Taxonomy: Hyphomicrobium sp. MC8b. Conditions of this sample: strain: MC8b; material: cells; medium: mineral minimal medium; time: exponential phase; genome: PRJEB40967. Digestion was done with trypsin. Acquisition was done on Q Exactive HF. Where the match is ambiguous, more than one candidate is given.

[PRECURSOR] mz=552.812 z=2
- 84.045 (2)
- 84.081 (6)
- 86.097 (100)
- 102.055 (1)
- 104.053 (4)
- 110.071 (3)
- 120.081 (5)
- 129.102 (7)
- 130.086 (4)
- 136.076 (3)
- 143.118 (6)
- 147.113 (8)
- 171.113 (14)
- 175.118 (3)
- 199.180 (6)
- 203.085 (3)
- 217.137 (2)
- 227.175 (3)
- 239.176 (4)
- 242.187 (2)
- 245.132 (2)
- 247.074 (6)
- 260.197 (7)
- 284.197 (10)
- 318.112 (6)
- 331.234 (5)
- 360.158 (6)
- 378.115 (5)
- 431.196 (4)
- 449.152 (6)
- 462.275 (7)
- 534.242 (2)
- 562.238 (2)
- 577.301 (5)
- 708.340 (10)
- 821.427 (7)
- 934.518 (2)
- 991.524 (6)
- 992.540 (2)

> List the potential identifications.
IGLLMDMALK
P(correct): 99%
Not ruled out: -

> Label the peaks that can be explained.
* 147.11 = y(1)
* 260.20 = y(2)
* 331.23 = y(3)
* 462.28 = y(4)
* 577.30 = y(5)
* 708.34 = y(6)
* 821.43 = y(7)
* 934.52 = y(8)
* 991.52 = y(9)
* 171.11 = b(2)
* 284.20 = b(3)
* 129.10 = y(1)-H2O
* 130.09 = y(1)-NH3
* 242.19 = y(2)-H2O
* 143.12 = a(2)
* 199.18 = internal LL-CO
* 203.09 = internal MA
* 217.14 = internal LM-CO
* 227.18 = internal LL
* 245.13 = internal LM
* 247.07 = internal MD
* 318.11 = internal DMA
* 360.16 = internal LMD
* 378.12 = internal MDM
* 431.20 = internal DMAL
* 449.15 = internal MDMA
* 84.08 = Imm-K-NH3
* 86.10 = Imm-L/I
* 104.05 = Imm-M

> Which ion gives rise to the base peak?
Peak m/z 86.097 -> Imm-L/I: the immonium ion of leucine or isoleucine.

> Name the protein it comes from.
DNA-directed RNA polymerase subunit beta' (rpoC, A0A1I7ND08, Hyphomicrobium facile), residues 124 to 133; it is shared, with other genes numbering 1.

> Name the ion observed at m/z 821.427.
m/z 821.427: y(7), the last 7 residues (LMDMALK), charge 1+.

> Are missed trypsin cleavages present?
Missed sites: 0.